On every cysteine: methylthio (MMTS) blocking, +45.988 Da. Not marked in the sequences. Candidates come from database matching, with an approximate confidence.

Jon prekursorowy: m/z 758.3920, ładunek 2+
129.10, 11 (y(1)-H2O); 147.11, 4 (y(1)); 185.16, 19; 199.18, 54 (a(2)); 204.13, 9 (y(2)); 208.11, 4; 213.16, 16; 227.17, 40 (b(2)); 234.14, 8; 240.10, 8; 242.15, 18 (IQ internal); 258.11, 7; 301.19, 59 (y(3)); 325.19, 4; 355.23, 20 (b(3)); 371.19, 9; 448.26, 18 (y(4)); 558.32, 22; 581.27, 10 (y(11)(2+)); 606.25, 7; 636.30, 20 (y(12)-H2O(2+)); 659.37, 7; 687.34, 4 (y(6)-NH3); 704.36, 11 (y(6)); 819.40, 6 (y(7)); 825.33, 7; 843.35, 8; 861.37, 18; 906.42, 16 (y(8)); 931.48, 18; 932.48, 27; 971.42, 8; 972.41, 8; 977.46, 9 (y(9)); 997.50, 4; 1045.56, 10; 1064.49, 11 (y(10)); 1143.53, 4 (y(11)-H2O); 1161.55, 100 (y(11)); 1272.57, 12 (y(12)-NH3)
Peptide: IIQPSASDQQFPGK 99%
Mods: none
Theoretical neutral mass: 1514.7729 Da
Explained intensity: 67%
Cleavages seen: 11 of 13
Organism: Saccharomyces cerevisiae
Order not fixed by the main ion series: none

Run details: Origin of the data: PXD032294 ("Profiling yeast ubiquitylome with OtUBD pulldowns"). organism=Saccharomyces cerevisiae. Proteolysis: trypsin. The experiment used Q Exactive as its mass spectrometer.